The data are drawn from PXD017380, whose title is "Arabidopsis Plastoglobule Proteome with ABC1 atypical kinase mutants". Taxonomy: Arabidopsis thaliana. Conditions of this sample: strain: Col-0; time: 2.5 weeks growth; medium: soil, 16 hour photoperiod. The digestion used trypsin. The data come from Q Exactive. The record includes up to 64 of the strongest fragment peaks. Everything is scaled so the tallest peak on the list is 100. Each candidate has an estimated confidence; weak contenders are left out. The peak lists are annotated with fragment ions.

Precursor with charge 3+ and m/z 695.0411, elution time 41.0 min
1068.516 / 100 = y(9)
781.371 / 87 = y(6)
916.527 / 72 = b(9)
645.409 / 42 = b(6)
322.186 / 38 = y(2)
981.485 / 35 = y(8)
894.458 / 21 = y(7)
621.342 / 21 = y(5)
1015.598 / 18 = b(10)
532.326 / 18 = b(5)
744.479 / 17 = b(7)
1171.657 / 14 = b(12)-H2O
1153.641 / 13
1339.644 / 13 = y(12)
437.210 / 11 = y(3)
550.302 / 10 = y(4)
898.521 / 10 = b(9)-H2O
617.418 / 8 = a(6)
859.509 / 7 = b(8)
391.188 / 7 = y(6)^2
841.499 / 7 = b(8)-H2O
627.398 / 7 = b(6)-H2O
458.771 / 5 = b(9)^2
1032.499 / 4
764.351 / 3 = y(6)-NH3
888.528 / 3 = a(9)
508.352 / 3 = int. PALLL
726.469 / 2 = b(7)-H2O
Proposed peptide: HPALLLVDGVSSIC[Carbamidomethyl]ALDFR
Certainty: 0.99
Competing matches: none
Elemental formula: C93H151N25O27S
Calculated mass: 2082.0932 Da
Error: +4.0 ppm
Matched intensity: 97%
Bonds covered: 13 of 18
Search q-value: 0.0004
Measured neutral mass: 2082.101 Da
Residues the ladder does not order: H1-L5, F18-R19